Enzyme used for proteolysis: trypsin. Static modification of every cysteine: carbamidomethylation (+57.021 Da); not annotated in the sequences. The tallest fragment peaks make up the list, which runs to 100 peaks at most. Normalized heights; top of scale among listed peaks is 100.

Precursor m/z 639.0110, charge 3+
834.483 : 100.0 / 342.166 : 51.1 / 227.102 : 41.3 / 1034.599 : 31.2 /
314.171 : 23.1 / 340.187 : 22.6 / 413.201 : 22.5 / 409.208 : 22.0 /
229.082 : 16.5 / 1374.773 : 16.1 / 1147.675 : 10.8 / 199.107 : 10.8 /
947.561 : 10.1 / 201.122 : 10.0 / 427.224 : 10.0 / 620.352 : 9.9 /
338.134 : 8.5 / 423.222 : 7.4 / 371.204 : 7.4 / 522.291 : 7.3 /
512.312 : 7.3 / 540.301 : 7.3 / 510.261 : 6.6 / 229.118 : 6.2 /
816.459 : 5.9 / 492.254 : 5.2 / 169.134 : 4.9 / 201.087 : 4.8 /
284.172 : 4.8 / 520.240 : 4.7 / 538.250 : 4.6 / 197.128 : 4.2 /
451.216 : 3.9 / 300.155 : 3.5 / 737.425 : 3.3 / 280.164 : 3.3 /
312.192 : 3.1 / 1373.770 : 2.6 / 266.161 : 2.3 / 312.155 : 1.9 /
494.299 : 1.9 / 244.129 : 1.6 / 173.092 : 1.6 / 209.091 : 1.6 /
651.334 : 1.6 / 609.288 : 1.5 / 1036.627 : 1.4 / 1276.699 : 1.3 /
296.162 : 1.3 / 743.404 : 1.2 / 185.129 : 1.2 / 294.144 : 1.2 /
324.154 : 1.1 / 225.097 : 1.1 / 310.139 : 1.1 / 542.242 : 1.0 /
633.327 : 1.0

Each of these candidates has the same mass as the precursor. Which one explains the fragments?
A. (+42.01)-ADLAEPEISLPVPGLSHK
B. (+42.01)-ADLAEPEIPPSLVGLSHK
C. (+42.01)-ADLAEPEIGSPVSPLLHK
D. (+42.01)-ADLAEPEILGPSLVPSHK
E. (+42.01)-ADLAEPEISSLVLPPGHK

(+42.01)-ADLAEPEISLPVPGLSHK, listed as A. Matched ions (b and y): 12 for A, 9 for B, 8 for C, 9 for D and 9 for E.

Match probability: 99%
Matched peaks: 284.172: y2, 371.204: y3, 737.425: y7, 834.483: y8, 947.561: y9, 1034.599: y10, 1147.675: y11, 1373.770: y13, 229.082: b2, 342.166: b3, 413.201: b4, 542.242: b5, 266.161: y2-H2O, 620.352: y6-H2O, 816.459: y8-H2O, 743.404: y14-NH3 2+, 324.154: b3-H2O, 201.087: a2, 314.171: a3, 633.327: prec-NH3 3+, 169.134: PV-CO internal, 185.129: LA internal, 197.128: PV internal, 199.107: EP-CO internal, 201.122: IS internal, 209.091: EP-H2O internal, 225.097: SH internal, 227.102: EP internal, 229.118: DL internal, 300.155: DLA internal, 340.187: PEI internal, 492.254: PGLSH internal, 540.301: PEISL internal